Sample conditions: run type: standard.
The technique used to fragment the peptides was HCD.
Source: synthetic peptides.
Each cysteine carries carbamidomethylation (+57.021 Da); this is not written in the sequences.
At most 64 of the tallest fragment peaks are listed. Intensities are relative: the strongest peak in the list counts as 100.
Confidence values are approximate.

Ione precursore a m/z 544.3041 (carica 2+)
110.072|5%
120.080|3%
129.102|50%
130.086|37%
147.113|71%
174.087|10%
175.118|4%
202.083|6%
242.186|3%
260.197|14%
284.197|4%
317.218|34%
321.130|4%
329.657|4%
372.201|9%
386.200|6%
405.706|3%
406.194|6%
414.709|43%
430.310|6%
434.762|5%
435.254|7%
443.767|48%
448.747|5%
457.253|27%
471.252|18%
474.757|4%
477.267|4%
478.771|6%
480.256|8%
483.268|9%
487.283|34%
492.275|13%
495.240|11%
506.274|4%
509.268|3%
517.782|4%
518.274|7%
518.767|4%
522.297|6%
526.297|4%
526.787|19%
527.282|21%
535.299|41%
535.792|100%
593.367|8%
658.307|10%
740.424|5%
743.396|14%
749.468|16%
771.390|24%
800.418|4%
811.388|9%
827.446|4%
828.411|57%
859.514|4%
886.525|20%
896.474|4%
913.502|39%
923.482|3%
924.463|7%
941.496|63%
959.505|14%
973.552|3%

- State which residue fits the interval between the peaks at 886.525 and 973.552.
  The peaks are 87.027 apart, matching serine (S) with residue mass 87.032.

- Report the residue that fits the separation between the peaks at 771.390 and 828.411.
  Peak-to-peak difference 57.021; matches glycine (G), residue mass 57.021.

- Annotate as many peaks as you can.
  imm. H: 110.072
y1-H2O: 129.102
y1-NH3: 130.086
y1: 147.113
a2: 174.087
b2: 202.083
y2-H2O: 242.186
y2: 260.197
internal-LGL: 284.197
y3: 317.218
b3-H2O: 321.130
b5++: 329.657
b6++: 386.200
b7-H2O++: 405.706
b7-NH3++: 406.194
b7++: 414.709
y7-NH3++: 435.254
y7++: 443.767
b8++: 471.252
y8-NH3++: 478.771
y8++: 487.283
b4: 495.240
precursor-H2O++: 535.299
precursor-NH3++: 535.792
y5: 593.367
b5: 658.307
a6: 743.396
y6: 749.468
b6: 771.390
a7: 800.418
b7-NH3: 811.388
b7: 828.411
y7: 886.525
a8: 913.502
b8-H2O: 923.482
b8-NH3: 924.463
b8: 941.496
y8: 973.552

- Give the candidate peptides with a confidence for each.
  #1 NSHRYLGLK: 0.99

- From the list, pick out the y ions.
  y1, y2, y3, y5, y6, y7 and y8.

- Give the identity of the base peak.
  m/z 535.792 = precursor-NH3++; the whole peptide after loss of ammonia.